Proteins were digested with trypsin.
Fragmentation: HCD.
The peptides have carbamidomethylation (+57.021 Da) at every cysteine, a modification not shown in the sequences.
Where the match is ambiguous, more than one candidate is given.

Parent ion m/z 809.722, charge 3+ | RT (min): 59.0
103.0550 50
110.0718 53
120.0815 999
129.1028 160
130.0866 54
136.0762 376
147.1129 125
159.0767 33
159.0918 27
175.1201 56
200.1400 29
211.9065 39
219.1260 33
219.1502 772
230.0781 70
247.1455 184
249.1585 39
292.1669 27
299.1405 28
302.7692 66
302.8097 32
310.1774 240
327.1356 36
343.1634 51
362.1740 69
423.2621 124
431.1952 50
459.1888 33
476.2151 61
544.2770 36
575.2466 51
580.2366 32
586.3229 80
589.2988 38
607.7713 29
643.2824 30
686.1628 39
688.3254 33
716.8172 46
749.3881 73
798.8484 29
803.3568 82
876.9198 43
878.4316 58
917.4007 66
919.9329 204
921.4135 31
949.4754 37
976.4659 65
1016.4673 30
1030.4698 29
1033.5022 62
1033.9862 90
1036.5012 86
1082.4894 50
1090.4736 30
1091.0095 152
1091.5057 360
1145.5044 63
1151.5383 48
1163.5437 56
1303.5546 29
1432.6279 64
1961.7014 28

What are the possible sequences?
FVDNISSREDIDSAEYYLYK
Confidence: 0.99

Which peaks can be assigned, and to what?
120.0815 -> imm. F | 129.1028 -> y1-H2O | 130.0866 -> y1-NH3 | 136.0762 -> imm. Y | 147.1129 -> y1 | 159.0767 -> internal-SA | 219.1502 -> a2 | 230.0781 -> internal-DN | 247.1455 -> b2 | 292.1669 -> y2-H2O | 299.1405 -> internal-YY-CO | 310.1774 -> y2 | 327.1356 -> internal-YY | 343.1634 -> internal-DNI | 362.1740 -> b3 | 423.2621 -> y3 | 459.1888 -> b4-NH3 | 476.2151 -> b4 | 586.3229 -> y4 | 589.2988 -> b5 | 749.3881 -> y5 | 878.4316 -> y6 | 919.9329 -> y15++ | 921.4135 -> b16++ | 949.4754 -> y7 | 976.4659 -> y16++ | 1033.5022 -> y17++ | 1036.5012 -> y8 | 1082.4894 -> y18-NH3++ | 1091.0095 -> y18++ | 1091.5057 -> y18++ isotope | 1145.5044 -> b10-H2O | 1151.5383 -> y9 | 1163.5437 -> b10

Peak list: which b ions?
b2, b3, b4, b5, b10 and b16.

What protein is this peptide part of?
Small ribosomal subunit protein mS27 (Mrps27, D4A3E8, Rattus norvegicus), residues 75 to 94; it is shared, with other genes numbering 1.